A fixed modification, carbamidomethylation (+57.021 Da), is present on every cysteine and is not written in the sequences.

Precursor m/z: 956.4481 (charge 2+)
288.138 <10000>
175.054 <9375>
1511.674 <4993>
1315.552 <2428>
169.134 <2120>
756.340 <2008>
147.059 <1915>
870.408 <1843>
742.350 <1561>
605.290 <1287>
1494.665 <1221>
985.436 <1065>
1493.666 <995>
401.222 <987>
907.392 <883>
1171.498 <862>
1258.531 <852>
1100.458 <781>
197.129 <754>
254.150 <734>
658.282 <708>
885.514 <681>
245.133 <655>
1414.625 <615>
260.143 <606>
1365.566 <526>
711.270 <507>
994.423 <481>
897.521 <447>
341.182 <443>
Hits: {"[Carbamyl]-MLLPVGSADDGAHSQNEK": "almost certain, 99%"}
Modified residues: carbamylation on the N-terminus; Molecular formula: C78H126N24O30S; Precursor mass error: +1.3 ppm; Species: Homo sapiens; Observed mass: 1910.882 Da
Peak annotations:
m/z 147.06: a1
m/z 169.13: internal-PV-CO
m/z 175.05: b1
m/z 197.13: internal-PV
m/z 254.15: internal-PVG
m/z 260.14: a2
m/z 288.14: b2
m/z 341.18: internal-PVGS
m/z 401.22: b3
m/z 605.29: y5
m/z 658.28: y13++
m/z 742.35: y6
m/z 756.34: y15++
m/z 870.41: y8
m/z 985.44: y9
m/z 1100.46: y10
m/z 1171.50: y11
m/z 1258.53: y12
m/z 1315.55: y13
m/z 1414.63: y14
m/z 1493.67: y15-H2O
m/z 1494.67: y15-H2O M+1
m/z 1511.67: y15

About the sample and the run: Species of origin: Homo sapiens. Sample details: clinical group: histologically normal; time: adult; material: monocytes; extract: basic reversed-phase peptide fractionation; method: basic reversed-phase fractionation, LTQ Orbitrap Elite; fraction: 11. Method used for fragmentation: HCD.